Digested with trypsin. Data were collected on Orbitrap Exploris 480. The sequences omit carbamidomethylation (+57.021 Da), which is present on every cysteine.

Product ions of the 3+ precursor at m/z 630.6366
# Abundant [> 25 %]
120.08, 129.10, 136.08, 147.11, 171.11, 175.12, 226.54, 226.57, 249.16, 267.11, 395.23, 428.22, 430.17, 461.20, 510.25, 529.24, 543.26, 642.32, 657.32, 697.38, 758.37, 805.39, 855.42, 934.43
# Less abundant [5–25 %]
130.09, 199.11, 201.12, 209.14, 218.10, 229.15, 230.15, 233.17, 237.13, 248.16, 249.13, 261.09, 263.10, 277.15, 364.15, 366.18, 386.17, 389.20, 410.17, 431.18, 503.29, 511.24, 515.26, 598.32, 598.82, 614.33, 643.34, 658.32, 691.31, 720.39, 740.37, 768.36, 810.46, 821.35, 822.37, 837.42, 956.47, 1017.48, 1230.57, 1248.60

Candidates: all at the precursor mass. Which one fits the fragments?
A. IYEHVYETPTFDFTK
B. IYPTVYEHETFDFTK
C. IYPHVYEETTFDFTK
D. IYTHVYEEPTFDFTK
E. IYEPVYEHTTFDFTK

IYEHVYETPTFDFTK, choice A.

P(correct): 99%
Fragment assignments:
120.08	imm(F)
129.10	y1-H2O
130.09	y1-NH3
136.08	imm(Y)
147.11	y1
171.11	internal TP-CO
199.11	internal TP
209.14	internal HV-CO
230.15	y2-H2O
237.13	internal HV
248.16	y2
249.16	a2
263.10	internal FD
267.11	internal EH
277.15	b2
364.15	internal TFD
366.18	internal EHV
395.23	y3
410.17	internal FDF
428.22	y7^2+
430.17	internal YEH
461.20	internal PTFD
510.25	y4
515.26	a4
529.24	internal YEHV
543.26	b4
614.33	a5
642.32	b5
657.32	y5
740.37	y6-H2O
758.37	y6
805.39	b6
837.42	y7-H2O
855.42	y7
934.43	b7
956.47	y8
1017.48	b8-H2O
1230.57	y10-H2O
1248.60	y10